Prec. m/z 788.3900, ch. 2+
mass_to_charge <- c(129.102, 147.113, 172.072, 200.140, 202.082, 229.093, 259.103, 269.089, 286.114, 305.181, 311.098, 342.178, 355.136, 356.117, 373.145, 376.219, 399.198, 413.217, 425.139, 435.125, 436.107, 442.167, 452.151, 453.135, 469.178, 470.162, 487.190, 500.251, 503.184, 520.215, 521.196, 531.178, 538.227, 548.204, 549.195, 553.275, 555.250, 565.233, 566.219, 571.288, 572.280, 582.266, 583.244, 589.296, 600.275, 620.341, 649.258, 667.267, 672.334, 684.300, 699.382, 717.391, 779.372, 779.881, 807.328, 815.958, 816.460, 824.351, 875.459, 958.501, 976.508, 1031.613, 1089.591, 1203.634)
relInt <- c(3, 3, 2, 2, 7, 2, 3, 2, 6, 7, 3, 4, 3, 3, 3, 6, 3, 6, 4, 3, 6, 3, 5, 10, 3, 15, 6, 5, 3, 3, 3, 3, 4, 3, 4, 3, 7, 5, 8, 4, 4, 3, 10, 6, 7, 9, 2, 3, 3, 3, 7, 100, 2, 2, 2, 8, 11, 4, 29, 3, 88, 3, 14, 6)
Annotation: 147.113 y1 | 305.181 y3 | 376.219 y4 | 620.341 y6 | 717.391 y7 | 875.459 y9 | 976.508 y10 | 1089.591 y11 | 1203.634 y12 | 202.082 b2 | 259.103 b3 | 373.145 b4 | 487.190 b5 | 600.275 b6 | 129.102 y1-18 | 200.140 y2-18 | 699.382 y7-18 | 958.501 y10-18 | 355.136 b4-18 | 356.117 b4-17 | 469.178 b5-18 | 470.162 b5-17 | 582.266 b6-18 | 583.244 b6-17 | 684.300 b7-17 | 572.280 a6 | 779.881 p-17^2 | 172.072 internal NG | 229.093 internal NN | 286.114 internal NGN | 342.178 internal NNI | 399.198 internal GNNI | 413.217 internal APPF | 500.251 internal PPFAS | 571.288 internal PPFASA
Putative peptide: SNGNNITSAPPFASAK, confident
Molecular formula: C67H106N20O24
Calculated monoisotopic mass: 1574.7689 Da
Precursor mass error: -2.2 ppm
Explained intensity: 75%
From protein: Nuclear pore complex protein Nup50 (NUP50, Q9UKX7)
Protein positions: 89-104
Species: Homo sapiens
Neutral mass: 1574.765 Da
Order not fixed by the main ion series: S1-N2, S8-A9, P11-F12, S14-A15

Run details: Origin (species): Homo sapiens. Fragmentation mode: HCD.